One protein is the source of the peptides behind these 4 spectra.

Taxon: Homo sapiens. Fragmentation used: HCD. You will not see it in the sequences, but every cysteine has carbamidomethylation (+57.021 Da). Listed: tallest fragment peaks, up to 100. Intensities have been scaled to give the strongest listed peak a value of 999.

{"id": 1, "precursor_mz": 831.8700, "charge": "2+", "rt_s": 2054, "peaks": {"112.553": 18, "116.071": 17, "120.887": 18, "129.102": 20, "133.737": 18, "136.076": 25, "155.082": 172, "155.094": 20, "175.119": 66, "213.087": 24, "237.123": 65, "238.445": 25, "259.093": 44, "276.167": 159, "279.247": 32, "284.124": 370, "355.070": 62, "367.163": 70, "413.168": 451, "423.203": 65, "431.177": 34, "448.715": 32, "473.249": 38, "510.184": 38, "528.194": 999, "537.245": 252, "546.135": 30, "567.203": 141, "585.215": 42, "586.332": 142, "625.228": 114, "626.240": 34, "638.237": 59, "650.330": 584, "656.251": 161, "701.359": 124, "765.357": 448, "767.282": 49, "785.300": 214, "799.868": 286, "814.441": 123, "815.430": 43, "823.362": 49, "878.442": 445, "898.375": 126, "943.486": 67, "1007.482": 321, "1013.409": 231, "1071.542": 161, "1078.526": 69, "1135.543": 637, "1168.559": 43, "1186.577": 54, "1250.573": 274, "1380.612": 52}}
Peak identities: 155.08 [b2+], 175.12 [y1+], 259.09 [internal EE], 276.17 [y2+], 284.12 [b3+], 413.17 [b4+], 423.20 [y3+], 473.25 [y4-CH4SO+], 510.18 [b5-H2O+], 528.19 [b5+], 537.25 [y4+], 567.20 [b6-H2O+], 585.22 [b6+], 586.33 [y5-CH4SO+], 638.24 [b7-H2O+], 650.33 [y5+], 656.25 [b7+], 701.36 [y6-CH4SO+], 765.36 [y6+], 767.28 [b8-H2O+], 785.30 [b8+], 799.87 [prec-CH4SO++], 814.44 [y7-CH4SO+], 823.36 [prec-NH3++], 878.44 [y7+], 898.38 [b9+], 943.49 [y8-CH4SO+], 1007.48 [y8+], 1013.41 [b10+], 1071.54 [y10-CH4SO+], 1078.53 [y9+], 1135.54 [y10+], 1186.58 [y11-CH4SO+], 1250.57 [y11+]
Candidate: PGEEDGAELDLNM(+15.99)TR (prob. 0.99)

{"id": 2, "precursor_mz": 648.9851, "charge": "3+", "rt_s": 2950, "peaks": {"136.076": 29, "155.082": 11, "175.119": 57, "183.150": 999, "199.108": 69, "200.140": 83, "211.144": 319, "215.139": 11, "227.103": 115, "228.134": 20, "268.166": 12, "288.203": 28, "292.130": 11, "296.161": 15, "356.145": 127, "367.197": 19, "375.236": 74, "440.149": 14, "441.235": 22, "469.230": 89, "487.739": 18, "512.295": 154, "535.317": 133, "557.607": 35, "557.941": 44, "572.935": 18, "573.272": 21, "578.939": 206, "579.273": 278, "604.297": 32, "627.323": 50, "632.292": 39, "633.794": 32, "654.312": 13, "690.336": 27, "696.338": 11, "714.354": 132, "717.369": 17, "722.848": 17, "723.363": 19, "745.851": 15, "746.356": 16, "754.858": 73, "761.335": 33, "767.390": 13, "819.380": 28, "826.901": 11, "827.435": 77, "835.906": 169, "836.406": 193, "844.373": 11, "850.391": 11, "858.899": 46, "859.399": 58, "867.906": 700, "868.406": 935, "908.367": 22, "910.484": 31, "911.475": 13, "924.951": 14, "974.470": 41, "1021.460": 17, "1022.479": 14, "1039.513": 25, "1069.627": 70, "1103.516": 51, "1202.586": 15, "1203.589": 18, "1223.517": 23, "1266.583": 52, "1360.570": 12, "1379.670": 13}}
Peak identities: 136.08 [imm Y], 175.12 [y1+], 183.15 [a2+], 199.11 [internal PE-CO], 211.14 [b2+], 227.10 [internal PE], 288.20 [y2+], 356.15 [internal PEE], 375.24 [y3+], 440.15 [internal YEM(+15.99)], 469.23 [internal IPEE], 487.74 [y8++], 512.30 [y4+], 578.94 [y14+++], 579.27 [y14+++ isotope], 627.32 [y5+], 632.29 [internal PEELY], 633.79 [y10++], 690.34 [y11++], 696.34 [y6-H2O+], 714.35 [y6+], 745.85 [y12-H2O++], 746.36 [y12-H2O++ isotope], 754.86 [y12++], 761.34 [internal PEELYE], 819.38 [y13++], 827.44 [y7+], 835.91 [y14-CH4SO++], 836.41 [y14-CH4SO++ isotope], 858.90 [y14-H2O++], 859.40 [y14-NH3++], 867.91 [y14++], 868.41 [y14++ isotope], 974.47 [y8+], 1039.51 [y9-CH4SO+], 1103.52 [y9+], 1202.59 [y10-CH4SO+], 1203.59 [y10-CH4SO+ isotope], 1266.58 [y10+], 1379.67 [y11+]
Candidate: PIPEELYEM(+15.99)LSDHSIR (prob. 0.99)

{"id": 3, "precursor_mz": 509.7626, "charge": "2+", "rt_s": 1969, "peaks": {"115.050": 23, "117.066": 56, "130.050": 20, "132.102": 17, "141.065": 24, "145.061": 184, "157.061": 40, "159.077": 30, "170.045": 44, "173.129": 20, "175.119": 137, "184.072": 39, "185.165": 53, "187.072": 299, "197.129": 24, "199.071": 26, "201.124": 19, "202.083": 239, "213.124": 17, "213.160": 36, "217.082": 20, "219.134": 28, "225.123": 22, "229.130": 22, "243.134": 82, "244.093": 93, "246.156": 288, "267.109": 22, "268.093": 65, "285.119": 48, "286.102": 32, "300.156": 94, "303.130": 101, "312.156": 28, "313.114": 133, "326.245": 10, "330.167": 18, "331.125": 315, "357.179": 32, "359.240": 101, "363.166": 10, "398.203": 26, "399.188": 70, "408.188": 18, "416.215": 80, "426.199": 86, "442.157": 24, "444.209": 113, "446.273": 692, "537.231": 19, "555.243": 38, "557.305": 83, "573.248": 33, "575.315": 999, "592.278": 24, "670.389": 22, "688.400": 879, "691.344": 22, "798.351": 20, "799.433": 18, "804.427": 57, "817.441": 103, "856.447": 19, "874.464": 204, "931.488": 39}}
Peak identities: 115.05 [internal GG], 117.07 [a2+], 145.06 [b2+], 159.08 [internal GE-CO], 173.13 [internal SL-CO], 175.12 [y1+], 184.07 [b3-H2O+], 187.07 [internal GE], 199.07 [internal ES-H2O], 201.12 [internal SL], 202.08 [b3+], 217.08 [internal ES], 225.12 [internal EL-H2O], 229.13 [y2-NH3+], 243.13 [internal EL], 244.09 [internal GGE], 246.16 [y2+], 300.16 [internal GEL], 303.13 [a4+], 312.16 [internal LES-H2O], 313.11 [b4-H2O+], 330.17 [internal LES], 331.13 [b4+], 357.18 [internal GGEL], 359.24 [y3+], 416.22 [a5+], 426.20 [b5-H2O+], 444.21 [b5+], 446.27 [y4+], 555.24 [b6-H2O+], 557.31 [y5-H2O+], 573.25 [b6+], 575.32 [y5+], 670.39 [y6-H2O+], 688.40 [y6+], 799.43 [y7-H2O+], 817.44 [y7+], 856.45 [y8-H2O+], 874.46 [y8+], 931.49 [y9+]
Candidate: SGGELESLAR (prob. 0.99)

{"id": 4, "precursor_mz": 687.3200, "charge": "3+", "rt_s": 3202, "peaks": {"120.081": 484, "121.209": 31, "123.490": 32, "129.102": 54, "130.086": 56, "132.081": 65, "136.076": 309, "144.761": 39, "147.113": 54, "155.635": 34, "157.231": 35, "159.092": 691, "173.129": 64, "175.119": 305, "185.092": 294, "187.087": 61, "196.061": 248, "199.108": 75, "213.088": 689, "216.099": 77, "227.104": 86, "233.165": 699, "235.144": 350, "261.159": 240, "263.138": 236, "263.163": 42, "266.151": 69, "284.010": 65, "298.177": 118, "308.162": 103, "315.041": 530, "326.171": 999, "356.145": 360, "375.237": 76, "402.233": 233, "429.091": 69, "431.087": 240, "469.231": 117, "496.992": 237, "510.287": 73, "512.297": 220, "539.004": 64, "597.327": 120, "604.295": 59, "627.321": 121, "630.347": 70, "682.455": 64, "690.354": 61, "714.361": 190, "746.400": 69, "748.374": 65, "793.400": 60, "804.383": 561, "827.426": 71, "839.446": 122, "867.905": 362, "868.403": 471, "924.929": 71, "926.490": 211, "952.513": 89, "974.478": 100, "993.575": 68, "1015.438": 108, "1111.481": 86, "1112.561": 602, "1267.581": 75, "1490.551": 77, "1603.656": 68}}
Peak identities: 136.08 [imm Y], 175.12 [y1+], 185.09 [a2+], 213.09 [b2+], 298.18 [a3+], 308.16 [b3-H2O+], 326.17 [b3+], 356.15 [internal PEE], 375.24 [y3+], 469.23 [internal IPEE], 512.30 [y4+], 627.32 [y5+], 714.36 [y6+], 827.43 [y7+], 867.91 [y14++], 868.40 [y14++ isotope], 974.48 [y8+]
Candidate: DPIPEELYEM(+15.99)LSDHSIR (prob. 0.90)

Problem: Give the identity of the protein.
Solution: Platelet-derived growth factor subunit B (PDGFB, P01127).

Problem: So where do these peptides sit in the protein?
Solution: DPIPEELYEMLSDHSIR (23-39), PIPEELYEMLSDHSIR (24-39), PGEEDGAELDLNMTR (52-66), SGGELESLAR (69-78).

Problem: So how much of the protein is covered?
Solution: Of the 241 residues in the protein, the peptides cover 42, or 17%.